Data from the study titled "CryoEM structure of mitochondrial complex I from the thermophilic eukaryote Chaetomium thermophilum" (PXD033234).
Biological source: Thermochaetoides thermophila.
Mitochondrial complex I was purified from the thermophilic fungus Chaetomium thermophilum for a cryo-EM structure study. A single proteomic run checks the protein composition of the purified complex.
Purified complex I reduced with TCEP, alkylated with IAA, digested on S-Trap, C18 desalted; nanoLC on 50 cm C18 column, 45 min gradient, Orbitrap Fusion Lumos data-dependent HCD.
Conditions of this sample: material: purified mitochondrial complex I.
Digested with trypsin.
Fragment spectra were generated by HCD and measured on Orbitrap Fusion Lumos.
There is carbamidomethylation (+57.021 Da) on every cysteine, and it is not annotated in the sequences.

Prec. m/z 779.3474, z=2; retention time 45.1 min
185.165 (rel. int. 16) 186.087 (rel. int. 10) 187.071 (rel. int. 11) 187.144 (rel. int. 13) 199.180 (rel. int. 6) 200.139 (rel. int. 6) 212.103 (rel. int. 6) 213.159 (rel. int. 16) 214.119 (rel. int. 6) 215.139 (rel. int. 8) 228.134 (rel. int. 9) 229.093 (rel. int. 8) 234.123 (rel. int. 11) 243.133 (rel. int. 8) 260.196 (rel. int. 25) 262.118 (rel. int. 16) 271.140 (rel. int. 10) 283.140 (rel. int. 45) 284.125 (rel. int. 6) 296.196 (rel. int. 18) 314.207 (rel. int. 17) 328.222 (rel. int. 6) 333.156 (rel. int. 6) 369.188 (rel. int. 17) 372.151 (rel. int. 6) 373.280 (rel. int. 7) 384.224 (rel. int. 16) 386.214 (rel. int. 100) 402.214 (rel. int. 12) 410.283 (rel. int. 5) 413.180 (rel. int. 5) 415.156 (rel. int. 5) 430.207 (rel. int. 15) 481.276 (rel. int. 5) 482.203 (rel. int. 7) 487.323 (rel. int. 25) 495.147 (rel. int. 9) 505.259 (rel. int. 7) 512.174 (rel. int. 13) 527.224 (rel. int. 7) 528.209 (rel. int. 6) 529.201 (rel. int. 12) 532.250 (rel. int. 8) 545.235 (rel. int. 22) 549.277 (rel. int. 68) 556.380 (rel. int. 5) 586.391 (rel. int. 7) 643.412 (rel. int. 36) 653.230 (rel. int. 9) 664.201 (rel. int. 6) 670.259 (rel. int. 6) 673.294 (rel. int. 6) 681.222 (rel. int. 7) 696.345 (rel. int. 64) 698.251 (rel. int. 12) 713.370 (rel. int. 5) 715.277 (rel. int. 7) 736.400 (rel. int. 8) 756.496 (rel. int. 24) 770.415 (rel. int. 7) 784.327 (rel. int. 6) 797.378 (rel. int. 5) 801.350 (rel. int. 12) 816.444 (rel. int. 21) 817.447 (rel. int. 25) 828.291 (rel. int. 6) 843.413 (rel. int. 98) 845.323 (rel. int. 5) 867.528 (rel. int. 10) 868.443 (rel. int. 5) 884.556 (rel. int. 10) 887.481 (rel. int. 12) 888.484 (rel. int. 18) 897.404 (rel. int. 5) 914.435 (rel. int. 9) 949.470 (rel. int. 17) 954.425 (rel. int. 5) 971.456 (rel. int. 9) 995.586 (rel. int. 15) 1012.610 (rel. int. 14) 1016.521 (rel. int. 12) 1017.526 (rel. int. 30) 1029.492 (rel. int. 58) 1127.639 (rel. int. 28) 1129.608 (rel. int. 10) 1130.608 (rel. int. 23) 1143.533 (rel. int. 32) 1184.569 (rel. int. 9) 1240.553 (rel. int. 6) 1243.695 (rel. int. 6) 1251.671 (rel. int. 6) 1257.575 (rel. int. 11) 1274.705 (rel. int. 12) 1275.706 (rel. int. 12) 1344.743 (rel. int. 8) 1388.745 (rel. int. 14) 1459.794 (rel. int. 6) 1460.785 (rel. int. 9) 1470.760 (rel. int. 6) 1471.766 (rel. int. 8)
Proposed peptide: DANNNWFFYPNR (secure)
PTMs: none | Monoisotopic mass: 1556.6797 Da | Bond coverage: 8 of 11 | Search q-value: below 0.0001 | Protein's organism: Chaetomium thermophilum | Precursor neutral mass: 1556.680 Da
Assignments:
  187.071 b(2)
  369.188 y(3)-NH3
  386.214 y(3)
  415.156 b(4)
  512.174 b(5)-NH3
  529.201 b(5)
  532.250 y(4)-NH3
  549.277 y(4)
  696.345 y(5)
  698.251 b(6)-NH3
  715.277 b(6)
  843.413 y(6)
  845.323 b(7)-NH3
  1029.492 y(7)
  1143.533 y(8)
  1240.553 y(9)-NH3
  1257.575 y(9)
Apparently also in the isolation window: LVTILEAPTLTAADK/2 at m/z 778.45, with b(2) 213.159, b(3) 314.207, y(5) 505.259, y(8) 816.444, y(9) 887.481, y(10) 1016.521, y(11) 1129.608